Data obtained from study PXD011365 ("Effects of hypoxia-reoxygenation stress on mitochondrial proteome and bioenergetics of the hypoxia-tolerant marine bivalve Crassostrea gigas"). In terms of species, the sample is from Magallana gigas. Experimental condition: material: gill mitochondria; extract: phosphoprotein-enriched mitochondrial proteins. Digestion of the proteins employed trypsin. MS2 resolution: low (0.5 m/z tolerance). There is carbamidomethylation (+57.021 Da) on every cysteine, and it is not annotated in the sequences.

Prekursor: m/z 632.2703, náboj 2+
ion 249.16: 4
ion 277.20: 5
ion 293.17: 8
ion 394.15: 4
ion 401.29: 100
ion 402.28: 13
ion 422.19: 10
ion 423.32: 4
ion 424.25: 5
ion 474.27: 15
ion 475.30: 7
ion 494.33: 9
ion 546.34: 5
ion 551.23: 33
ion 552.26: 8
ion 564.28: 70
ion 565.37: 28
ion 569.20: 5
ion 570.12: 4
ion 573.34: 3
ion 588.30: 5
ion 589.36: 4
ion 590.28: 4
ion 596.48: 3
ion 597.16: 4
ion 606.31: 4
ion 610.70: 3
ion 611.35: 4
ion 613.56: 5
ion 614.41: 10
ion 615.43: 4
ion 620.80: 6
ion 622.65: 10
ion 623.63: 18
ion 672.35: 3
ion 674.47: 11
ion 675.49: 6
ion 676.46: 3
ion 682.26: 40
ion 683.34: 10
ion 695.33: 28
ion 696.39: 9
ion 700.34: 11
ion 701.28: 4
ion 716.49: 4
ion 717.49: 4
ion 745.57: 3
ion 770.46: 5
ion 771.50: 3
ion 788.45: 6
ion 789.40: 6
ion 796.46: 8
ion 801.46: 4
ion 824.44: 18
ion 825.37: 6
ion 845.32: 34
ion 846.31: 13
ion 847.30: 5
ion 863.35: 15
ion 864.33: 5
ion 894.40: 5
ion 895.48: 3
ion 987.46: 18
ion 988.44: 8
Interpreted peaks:
249.16 a2
277.20 b2
401.29 y3
402.28 y3 13C
422.19 b3-H2O
423.32 b3-H2O 13C
494.33 y7 2+
546.34 y4-H2O
551.23 b4-H2O
552.26 b4-H2O 13C
564.28 y4
565.37 y4 13C
569.20 b4
623.63 p-H2O 2+
682.26 b5-H2O
683.34 b5-H2O 13C
695.33 y5
696.39 y5 13C
700.34 b5
701.28 b5 13C
824.44 y6
825.37 y6 13C
845.32 b6-H2O
846.31 b6-H2O 13C
863.35 b6
864.33 b6 13C
987.46 y7
988.44 y7 13C
Leading candidate: EFYEMYPER [99%]
Calculated monoisotopic mass: 1262.5278 Da
Precursor error: -1.4 ppm
Bonds covered: 5 of 8
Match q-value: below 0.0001
Precursor neutral mass: 1262.526 Da
Order not fixed by the main ion series: E1-F2, P7-R9